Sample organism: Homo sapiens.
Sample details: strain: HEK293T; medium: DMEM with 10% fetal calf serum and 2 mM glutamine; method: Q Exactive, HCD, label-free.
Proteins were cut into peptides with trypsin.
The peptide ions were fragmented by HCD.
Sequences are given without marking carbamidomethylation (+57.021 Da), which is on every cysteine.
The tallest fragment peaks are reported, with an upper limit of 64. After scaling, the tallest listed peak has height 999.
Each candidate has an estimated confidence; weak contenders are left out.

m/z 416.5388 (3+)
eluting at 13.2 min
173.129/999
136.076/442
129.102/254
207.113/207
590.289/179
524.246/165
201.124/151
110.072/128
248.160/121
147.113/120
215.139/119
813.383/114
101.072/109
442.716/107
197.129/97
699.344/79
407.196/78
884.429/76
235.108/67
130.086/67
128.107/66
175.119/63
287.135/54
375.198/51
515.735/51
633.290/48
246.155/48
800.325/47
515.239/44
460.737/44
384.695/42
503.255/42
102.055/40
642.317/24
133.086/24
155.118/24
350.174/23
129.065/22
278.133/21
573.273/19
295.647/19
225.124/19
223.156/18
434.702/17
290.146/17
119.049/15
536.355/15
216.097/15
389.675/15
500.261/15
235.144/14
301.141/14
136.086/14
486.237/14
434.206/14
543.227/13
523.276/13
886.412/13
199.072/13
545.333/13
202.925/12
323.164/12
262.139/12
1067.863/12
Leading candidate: TVYANGHQETK (confidence 99%)
Chemical formula: C53H82N16O19 | Error: +0.3 ppm | Intensity explained: 72% | Species: Homo sapiens
Fragment matches: 101.072 (immonium Q); 102.055 (immonium E); 110.072 (immonium H); 129.102 (y1-H2O); 130.086 (y1-NH3); 136.076 (immonium Y); 147.113 (y1); 173.129 (a2); 201.124 (b2); 207.113 (int YA-CO); 235.108 (int YA); 248.160 (y2); 350.174 (y6++); 407.196 (y7++); 434.206 (y8-NH3++); 442.716 (y8++); 515.239 (y9-H2O++); 515.735 (y9-NH3++); 524.246 (y9++); 642.317 (y5); 699.344 (y6); 813.383 (y7); 884.429 (y8)